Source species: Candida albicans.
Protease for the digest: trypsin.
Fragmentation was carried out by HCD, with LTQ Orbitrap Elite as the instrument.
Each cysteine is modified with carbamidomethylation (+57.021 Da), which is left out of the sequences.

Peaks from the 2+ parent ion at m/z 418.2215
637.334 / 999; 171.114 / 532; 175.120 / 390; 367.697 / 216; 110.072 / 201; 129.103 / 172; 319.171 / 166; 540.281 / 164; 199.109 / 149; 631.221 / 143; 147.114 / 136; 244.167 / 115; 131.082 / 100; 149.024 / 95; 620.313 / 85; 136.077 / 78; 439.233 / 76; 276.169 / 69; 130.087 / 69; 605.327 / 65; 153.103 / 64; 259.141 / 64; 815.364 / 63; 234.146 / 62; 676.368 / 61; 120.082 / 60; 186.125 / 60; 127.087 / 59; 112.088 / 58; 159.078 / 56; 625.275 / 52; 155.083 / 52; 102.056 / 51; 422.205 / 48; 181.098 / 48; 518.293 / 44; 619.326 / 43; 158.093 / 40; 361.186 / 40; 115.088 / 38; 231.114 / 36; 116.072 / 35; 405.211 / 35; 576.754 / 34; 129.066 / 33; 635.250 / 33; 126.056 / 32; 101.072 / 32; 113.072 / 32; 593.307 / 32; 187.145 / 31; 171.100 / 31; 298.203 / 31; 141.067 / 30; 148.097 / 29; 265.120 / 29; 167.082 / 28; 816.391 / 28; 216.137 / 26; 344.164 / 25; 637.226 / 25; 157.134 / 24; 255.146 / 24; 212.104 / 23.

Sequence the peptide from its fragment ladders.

From precursor m/z 418.2215 and charge 2+, the neutral mass comes to 834.428 Da.

y ladder from the C-terminus, baseline water + proton = 19.018:
y1 175.120: +156.102 = R
y2 276.169: +101.049 = T
y3 439.233: +163.064 = Y
y4 540.281: +101.048 = T
y5 637.334: +97.053 = P
Mass difference, last y ion to MH+: 198.10 = possibly P + T (order not shown)

Putting the steps together: <gap 198.10>PTYTR. This is not a full sequence.

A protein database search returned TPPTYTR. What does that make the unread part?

TP weighs 198.100, for the gap of 198.10.
Whole peptide: calculated 834.424 Da, measured 834.428.

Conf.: 99%
Labelled peaks:
y1 +R: 175.120
y2 +T: 276.169
y3 +Y: 439.233
y4 +T: 540.281
y5 +P: 637.334
y5²⁺: 319.171
y6²⁺ +P: 367.697
b2 +TP: 199.109
y1-NH3: 158.093
y2-NH3: 259.141
y3-NH3: 422.205
y5-H2O: 619.326
y5-NH3: 620.313
b2-H2O: 181.098
a2: 171.114
int TY: 265.120
imm(R-NH3): 112.088
imm(Y): 136.077